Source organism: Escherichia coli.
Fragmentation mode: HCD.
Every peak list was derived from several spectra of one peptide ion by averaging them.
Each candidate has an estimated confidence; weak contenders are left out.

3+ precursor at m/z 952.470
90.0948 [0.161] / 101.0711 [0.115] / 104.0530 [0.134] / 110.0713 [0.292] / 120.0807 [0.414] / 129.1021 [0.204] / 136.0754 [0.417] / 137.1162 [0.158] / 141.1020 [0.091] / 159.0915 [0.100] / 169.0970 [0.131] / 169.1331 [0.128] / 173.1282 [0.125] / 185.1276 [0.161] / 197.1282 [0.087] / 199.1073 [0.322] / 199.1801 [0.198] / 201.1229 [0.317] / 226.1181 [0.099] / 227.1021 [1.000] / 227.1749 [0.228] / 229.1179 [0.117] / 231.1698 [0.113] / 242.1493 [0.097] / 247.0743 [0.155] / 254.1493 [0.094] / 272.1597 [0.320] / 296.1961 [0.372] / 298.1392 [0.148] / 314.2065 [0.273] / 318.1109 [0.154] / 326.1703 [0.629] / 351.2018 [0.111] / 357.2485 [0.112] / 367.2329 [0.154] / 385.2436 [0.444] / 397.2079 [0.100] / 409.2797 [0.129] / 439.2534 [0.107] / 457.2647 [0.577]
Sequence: LWVAPPTR[+10.0083]M[+15.9949]DAAQLTEEGYYSVFGK
Assignment confidence: 0.50
Also possible: LW[+15.9949]VAPPTR[+10.0083]MDAAQLTEEGYYSVFGK (0.10)
The site of the modification is ambiguous.
Peak annotations (top candidate): 101.0711 -> imm. Q, 104.0530 -> imm. M, 120.0807 -> imm. F, 129.1021 -> y_1-H2O, 136.0754 -> imm. Y, 159.0915 -> imm. W, 351.2018 -> y_3, 457.2647 -> b_8-H2O²⁺